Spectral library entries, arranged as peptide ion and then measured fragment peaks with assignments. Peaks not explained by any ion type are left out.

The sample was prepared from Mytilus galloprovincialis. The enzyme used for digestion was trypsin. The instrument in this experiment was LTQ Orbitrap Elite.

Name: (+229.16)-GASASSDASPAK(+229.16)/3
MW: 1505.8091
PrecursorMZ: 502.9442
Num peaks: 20
230.170 100 whole tag
272.686 3 y3^2
287.192 8 b1
330.234 7 a2
358.228 13 b2
376.275 88 y1
427.251 7 b3-H2O
447.313 86 y2
488.302 8 a4
516.297 58 b4
544.365 67 y3
575.334 9 a5
585.318 11 b5-H2O
603.329 27 b5
631.400 16 y4
672.352 11 b6-H2O
690.366 4 b6
805.387 69 b7
876.432 7 b8
963.464 7 b9
Reliability: 0.99

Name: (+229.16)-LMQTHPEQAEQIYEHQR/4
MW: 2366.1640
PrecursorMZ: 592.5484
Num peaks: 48
101.071 26 imm(Q)
102.055 16 imm(E)
110.071 90 imm(H)
112.087 4 imm(R-NH3)
136.075 62 imm(Y)
158.092 4 y1-NH3
175.119 30 y1
199.107 17 internal PE-CO
201.087 3 internal AE
227.103 23 internal PE
230.170 36 whole tag
240.098 8 internal EQ-H2O
249.097 8 internal EH-H2O
258.108 8 internal EQ
267.109 8 internal EH
286.151 9 y2-NH3
303.177 22 y2
311.135 4 internal EQA-H2O
315.259 5 a1
329.145 6 internal EQA
343.254 19 b1
355.161 35 internal PEQ
420.732 3 b5^2
426.198 11 internal PEQA
430.171 7 internal YEH
440.236 45 y3
474.294 23 b2
551.266 6 y4-H2O
555.240 8 internal PEQAE
569.280 42 y4
574.356 8 a3
602.353 41 b3
675.404 14 a4
685.389 15 b4-H2O
697.849 6 b10^2
703.400 73 b4
715.311 10 y5-NH3
732.342 100 y5
812.465 29 a5
822.448 8 b5-H2O
828.399 4 y6-NH3
840.458 65 b5
845.425 20 y6
973.485 10 y7
1066.554 8 b7
1173.564 4 y9
1194.611 18 b8
1265.649 9 b9
Reliability: 0.99

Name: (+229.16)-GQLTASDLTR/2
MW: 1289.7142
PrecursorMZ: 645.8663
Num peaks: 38
101.070 5 imm(Q)
112.087 5 imm(R-NH3)
157.108 3 y1-H2O
158.093 21 y1-NH3
175.119 66 y1
230.170 57 whole tag
256.093 4 internal ASD-H2O
259.140 27 y2-NH3
259.196 11 a1
274.103 8 internal ASD
276.167 12 y2
287.192 23 b1
371.240 4 y3-H2O
372.224 4 y3-NH3
375.151 5 internal TASD
387.187 4 internal ASDL
387.255 32 a2
389.251 73 y3
415.250 53 b2
487.251 6 y4-NH3
500.339 19 a3
504.277 7 y4
528.335 34 b3
591.308 7 y5
601.386 5 a4
611.373 9 b4-H2O
629.381 34 b4
662.346 9 y6
700.419 20 b5
759.454 10 a6
763.394 20 y7
787.448 16 b6
858.461 4 y8-H2O
876.479 14 y8
884.466 8 b7-H2O
902.479 100 b7
1004.536 7 y9
1015.562 8 b8
Reliability: 0.99